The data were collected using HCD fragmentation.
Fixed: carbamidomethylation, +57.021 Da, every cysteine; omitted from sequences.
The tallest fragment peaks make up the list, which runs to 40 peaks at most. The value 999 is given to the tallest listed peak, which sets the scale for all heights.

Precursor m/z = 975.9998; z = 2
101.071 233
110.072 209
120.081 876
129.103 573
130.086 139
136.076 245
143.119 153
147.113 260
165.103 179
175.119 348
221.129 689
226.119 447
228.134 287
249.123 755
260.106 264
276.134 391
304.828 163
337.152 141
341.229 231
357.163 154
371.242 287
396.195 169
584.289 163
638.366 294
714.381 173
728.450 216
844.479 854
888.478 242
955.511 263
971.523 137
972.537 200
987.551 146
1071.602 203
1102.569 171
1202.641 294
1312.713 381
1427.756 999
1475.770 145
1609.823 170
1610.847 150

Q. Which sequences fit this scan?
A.
#1 TFFQPQMVQPALESSLK: 0.99

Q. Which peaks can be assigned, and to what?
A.
ion	m/z
immonium Q	101.071
immonium F	120.081
y1-H2O	129.103
y1-NH3	130.086
y1	147.113
a2	221.129
QP internal	226.119
VQ internal	228.134
b2	249.123
QM internal	260.106
FQ internal	276.134
b3	396.195
PQMVQ internal	584.289
y13^2	714.381
y8	844.479
y9-NH3	955.511
y9	972.537
y10	1071.602
y11	1202.641
y13	1427.756

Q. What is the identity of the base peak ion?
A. The peak at m/z 1427.756 belongs to y13, i.e. the last 13 residues (PQMVQPALESSLK), charge 1+.

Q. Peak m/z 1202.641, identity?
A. Peak at m/z 1202.641, assigned y11: the last 11 residues (MVQPALESSLK), charge 1+.

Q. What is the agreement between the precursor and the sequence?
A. Since the calculated m/z is 976.0033, the error works out to -3.6 ppm.